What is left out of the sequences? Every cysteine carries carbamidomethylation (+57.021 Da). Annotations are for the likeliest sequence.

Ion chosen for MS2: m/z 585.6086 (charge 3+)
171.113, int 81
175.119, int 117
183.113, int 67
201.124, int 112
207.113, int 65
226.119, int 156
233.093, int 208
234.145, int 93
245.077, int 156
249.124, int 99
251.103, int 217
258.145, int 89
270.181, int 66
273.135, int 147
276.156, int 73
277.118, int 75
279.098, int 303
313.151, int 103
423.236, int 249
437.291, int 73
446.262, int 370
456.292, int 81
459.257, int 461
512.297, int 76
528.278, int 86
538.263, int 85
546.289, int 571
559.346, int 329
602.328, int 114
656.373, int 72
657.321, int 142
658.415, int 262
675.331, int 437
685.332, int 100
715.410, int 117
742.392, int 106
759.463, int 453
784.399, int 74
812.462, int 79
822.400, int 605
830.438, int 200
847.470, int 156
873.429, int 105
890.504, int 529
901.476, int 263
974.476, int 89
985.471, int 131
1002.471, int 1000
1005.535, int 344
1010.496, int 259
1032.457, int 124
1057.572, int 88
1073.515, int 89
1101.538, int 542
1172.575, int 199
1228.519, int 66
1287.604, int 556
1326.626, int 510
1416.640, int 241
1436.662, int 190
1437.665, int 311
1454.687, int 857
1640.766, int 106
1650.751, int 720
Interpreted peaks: {"1454.687": "y11", "1326.626": "y10", "1437.665": "y11-NH3", "1010.496": "y8", "423.236": "y3", "273.135": "a2", "175.119": "y1", "1640.766": "y12", "685.332": "y5", "538.263": "y4", "784.399": "y6"}
Proposed peptide: NWQCRPEVFDFTR
How sure: 99%
Modified residues: only the fixed ones
Elemental formula: C78H111N23O22S
Mass error: +2.6 ppm
Share of listed intensity explained: 19%
Bonds covered: 9 of 12
Measured neutral mass: 1753.804 Da
Stretches of unproven order: C4-R5, P6-E7, F11-T12

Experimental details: Conditions of this sample: organism: Treponema phagedenis; material: cell pellet. Digested with trypsin. Instrument = Q Exactive.